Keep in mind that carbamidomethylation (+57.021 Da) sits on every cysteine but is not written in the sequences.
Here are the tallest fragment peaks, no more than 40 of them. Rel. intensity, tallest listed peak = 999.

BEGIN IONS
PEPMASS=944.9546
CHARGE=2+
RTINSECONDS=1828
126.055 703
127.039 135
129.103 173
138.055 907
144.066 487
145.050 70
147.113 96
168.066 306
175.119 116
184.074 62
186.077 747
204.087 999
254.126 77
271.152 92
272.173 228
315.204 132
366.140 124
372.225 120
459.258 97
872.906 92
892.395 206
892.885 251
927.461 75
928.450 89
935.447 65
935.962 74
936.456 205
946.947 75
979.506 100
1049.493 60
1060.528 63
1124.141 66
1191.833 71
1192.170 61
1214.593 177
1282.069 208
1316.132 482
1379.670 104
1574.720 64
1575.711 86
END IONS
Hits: {"NRPSIASNNSSSSQSGPAK": "90%"}
PTMs: none; Formula: C74H125N27O31; Error: -4.7 ppm; Explained intensity: 16%; Cleavages seen: 7 of 18; Observed mass: 1887.895 Da; Specificity: one end was not made by the enzyme
Ion assignments: {"y1-H2O": 129.103, "y1": 147.113, "b2-NH3": 254.126, "b2": 271.152, "y3": 315.204, "y4": 372.225, "y5": 459.258, "y10": 935.447, "p-H2O^2": 935.962, "p-NH3^2": 936.456, "y11": 1049.493, "b16": 1574.720, "b16 M+1": 1575.711}

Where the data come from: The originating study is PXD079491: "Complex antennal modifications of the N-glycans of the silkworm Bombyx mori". The specimen is from Bombyx mori. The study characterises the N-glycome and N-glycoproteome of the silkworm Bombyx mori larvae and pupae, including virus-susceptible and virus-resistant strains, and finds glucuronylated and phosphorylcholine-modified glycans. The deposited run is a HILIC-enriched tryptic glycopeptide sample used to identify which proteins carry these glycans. Silkworm proteins, HILIC-enriched and trypsin-digested in solution (or gel bands in-gel digested), run on an Ultimate 3000 nano-HPLC with PepMap precolumn and a Q Exactive HF by LC-MS/MS. Sample conditions: extract: HILIC glycopeptide enrichment, trypsin in-solution digest. The protein sample was treated with trypsin for digestion. Instrument: Q Exactive HF; fragmentation: HCD.